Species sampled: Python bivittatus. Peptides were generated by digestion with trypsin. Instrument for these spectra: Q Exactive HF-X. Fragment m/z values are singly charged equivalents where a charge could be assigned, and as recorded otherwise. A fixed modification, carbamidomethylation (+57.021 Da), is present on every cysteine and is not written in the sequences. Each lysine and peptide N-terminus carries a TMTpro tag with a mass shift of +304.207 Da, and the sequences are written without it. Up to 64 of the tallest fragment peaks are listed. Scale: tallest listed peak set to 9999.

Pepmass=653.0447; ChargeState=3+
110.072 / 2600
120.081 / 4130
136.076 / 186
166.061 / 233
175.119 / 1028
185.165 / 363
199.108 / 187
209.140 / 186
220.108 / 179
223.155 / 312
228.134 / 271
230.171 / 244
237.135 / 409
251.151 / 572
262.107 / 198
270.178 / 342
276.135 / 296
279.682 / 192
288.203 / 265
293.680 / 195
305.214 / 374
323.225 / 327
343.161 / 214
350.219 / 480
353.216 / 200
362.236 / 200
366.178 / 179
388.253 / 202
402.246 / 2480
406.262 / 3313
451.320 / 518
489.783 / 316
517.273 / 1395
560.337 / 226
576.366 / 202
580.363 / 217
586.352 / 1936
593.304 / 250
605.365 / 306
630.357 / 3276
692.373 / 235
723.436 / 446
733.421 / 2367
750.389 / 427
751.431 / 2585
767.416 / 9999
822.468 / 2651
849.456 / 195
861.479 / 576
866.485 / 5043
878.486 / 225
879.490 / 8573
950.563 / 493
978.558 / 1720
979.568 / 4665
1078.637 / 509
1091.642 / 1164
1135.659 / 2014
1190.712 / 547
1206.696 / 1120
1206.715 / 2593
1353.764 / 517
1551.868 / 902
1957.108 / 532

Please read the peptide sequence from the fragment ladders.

The precursor ion (m/z 653.0447, charge 3+) has a neutral mass of 1956.112 Da.

y ladder, starting at 19.018 for water plus a proton, read from the C-terminus:
y1 175.119: +156.101 = R
y2 288.203: +113.084 = L/I
y3 402.246: +114.043 = N
y4 517.273: +115.027 = D
y5 630.357: +113.084 = L/I
y6 767.416: +137.059 = H
y7 866.485: +99.069 = V
y8 979.568: +113.083 = L/I
y9 1078.637: +99.069 = V
y10 1135.659: +57.022 = G
y11 1206.696: +71.037 = A
y12 1353.764: +147.068 = F
y14 1551.868: +198.104 = maybe P + T; order not shown
From the last y ion to the whole peptide (MH+): 405.25 = T with the terminal +304.21

From the N-terminus, the b series, with one proton (1.007) as its origin:
b1 406.262: +405.255 = T with the terminal +304.21
b 751.431: +345.169 = an unread stretch
b 822.468: +71.037 = A
b 879.490: +57.022 = G
b 978.558: +99.068 = V
b 1091.642: +113.084 = L/I
b 1190.712: +99.070 = V

These steps get as far as T<198.104>FAGVLVHLDNLR, leaving the gaps open. Read L as L or I.

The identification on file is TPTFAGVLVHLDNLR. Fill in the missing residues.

198.104 Da is PT, whose residues add up to 198.100.
The whole peptide comes to 1956.112 Da, against 1956.112 measured.

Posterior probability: 99%
Marked peaks: 767.416 (y6), 879.490 (b6), 866.485 (y7), 979.568 (y8), 120.081 (immonium F), 406.262 (b1), 630.357 (y5), 822.468 (b5), 110.072 (immonium H), 751.431 (b4), 402.246 (y3), 733.421 (b4-H2O), 1135.659 (y10), 586.352 (b3-H2O), 978.558 (b7), 517.273 (y4), 1091.642 (b8), 1206.696 (y11), 175.119 (y1), 1551.868 (y14), 861.479 (b6-H2O), 251.151 (int HL), 1190.712 (b9), 1957.108 (precursor), 1353.764 (y12), 1078.637 (y9), 950.563 (a7), 350.219 (int LVH), 723.436 (a4), 750.389 (y6-NH3), 237.135 (int VH), 305.214 (whole tag), 223.155 (int HL-CO), 276.135 (int FAG), 228.134 (int NL), 288.203 (y2), 343.161 (int LDN), 576.366 (a3), 849.456 (y7-NH3), 199.108 (int PT), 209.140 (int VH-CO), 366.178 (int HLD)